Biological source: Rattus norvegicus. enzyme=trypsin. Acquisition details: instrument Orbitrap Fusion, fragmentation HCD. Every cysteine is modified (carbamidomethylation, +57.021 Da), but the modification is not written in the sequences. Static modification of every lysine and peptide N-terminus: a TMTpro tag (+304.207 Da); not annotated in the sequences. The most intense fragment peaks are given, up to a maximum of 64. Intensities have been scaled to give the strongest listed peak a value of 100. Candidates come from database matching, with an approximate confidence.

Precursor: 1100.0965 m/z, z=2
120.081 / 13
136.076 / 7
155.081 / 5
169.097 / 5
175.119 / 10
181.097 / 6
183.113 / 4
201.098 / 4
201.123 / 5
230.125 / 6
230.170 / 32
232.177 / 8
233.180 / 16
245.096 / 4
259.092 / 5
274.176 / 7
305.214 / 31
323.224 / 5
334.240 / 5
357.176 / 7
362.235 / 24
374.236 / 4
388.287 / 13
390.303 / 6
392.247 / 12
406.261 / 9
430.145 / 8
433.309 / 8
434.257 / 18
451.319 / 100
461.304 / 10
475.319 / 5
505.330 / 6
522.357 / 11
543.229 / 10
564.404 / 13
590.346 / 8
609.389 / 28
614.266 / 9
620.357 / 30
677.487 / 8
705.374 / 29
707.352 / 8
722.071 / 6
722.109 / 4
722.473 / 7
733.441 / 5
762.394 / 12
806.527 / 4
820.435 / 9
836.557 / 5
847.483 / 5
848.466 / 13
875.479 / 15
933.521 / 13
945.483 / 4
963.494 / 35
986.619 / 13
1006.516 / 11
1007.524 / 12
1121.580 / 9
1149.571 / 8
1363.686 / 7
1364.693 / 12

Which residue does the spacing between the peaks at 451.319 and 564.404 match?
The two peaks differ by 113.085; this matches leucine or isoleucine (L/I), residue mass 113.084.

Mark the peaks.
{"y1 +K": 451.319, "y2 +I": 564.404, "y3 +L": 677.487, "y4 +E": 806.527, "b1 +S": 392.247, "b2 +L": 505.330, "b3 +D": 620.357, "b4 +L": 733.441, "b5 +D": 848.466, "b6 +D": 963.494, "b7 +W": 1149.571, "y1-H2O": 433.309, "y6-CH4SO": 986.619, "b6-H2O": 945.483, "a7": 1121.580, "cleaved tag": 305.214}

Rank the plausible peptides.
SLDLDDWPM(ox)ELIK (confidence 99%)

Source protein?
ArfGAP with GTPase domain, ankyrin repeat and PH domain 1 (Agap1, A0A8I6AWZ3), residues 1156 to 1168 (shared; other genes: 1).

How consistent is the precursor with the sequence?
Theoretical m/z 1100.0968; mass error -0.3 ppm.

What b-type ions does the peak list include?
b1, b2, b3, b4, b5, b6 and b7.